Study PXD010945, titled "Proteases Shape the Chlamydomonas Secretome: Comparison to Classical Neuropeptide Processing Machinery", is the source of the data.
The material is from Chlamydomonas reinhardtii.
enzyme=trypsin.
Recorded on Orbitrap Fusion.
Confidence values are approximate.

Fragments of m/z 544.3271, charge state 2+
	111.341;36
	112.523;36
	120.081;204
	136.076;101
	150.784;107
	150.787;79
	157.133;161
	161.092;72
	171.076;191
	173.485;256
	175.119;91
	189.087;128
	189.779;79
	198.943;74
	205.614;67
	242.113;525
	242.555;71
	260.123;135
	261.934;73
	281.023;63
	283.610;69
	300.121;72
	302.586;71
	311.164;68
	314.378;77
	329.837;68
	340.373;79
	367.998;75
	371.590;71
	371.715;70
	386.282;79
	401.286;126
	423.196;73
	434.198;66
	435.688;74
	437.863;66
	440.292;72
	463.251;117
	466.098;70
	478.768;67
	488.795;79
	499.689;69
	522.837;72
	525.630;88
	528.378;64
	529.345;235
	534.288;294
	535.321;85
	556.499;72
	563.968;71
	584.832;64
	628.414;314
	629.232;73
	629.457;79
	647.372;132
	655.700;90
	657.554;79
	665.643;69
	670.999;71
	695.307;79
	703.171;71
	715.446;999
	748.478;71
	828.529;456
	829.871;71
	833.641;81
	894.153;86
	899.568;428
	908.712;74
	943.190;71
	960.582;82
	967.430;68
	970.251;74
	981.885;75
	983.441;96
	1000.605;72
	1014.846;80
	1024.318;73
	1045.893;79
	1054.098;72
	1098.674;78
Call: STALSVQILR - 0.99
Chemical formula: C47H86N14O15
Theoretical neutral mass: 1086.6397 Da
Precursor mass error: -0.1 ppm
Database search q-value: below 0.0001
Source protein: Uncharacterized protein (CHLRE_09g396438v5, A0A2K3DEL6)
Observed mass: 1086.640 Da
Order not shown by the fragments: S1-T2
Fragment ions: a2+ at 161.09, b2-H2O+ at 171.08, y1+ at 175.12, b2+ at 189.09, b3-H2O+ at 242.11, b3+ at 260.12, y3+ at 401.29, y4+ at 529.35, precursor-H2O++ at 535.32, y5+ at 628.41, y6+ at 715.45, y7+ at 828.53, y8+ at 899.57